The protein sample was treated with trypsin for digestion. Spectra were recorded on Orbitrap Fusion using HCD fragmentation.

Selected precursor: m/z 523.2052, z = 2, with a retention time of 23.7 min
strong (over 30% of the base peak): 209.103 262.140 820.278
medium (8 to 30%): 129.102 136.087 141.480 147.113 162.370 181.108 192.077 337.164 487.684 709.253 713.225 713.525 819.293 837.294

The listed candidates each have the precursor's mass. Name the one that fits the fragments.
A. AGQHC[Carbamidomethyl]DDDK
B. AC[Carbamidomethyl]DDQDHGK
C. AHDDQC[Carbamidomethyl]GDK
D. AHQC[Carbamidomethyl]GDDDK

D, AHQC[Carbamidomethyl]GDDDK. b and y ions matched: 3 for A, 2 for B, 5 for C and 7 for D.

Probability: 99%
Peak labels:
- y1-H2O, 129.102
- y1, 147.113
- a2, 181.108
- b2, 209.103
- y2, 262.140
- b3, 337.164
- y8^2, 487.684
- y6, 709.253
- y7-H2O, 819.293
- y7-NH3, 820.278
- y7, 837.294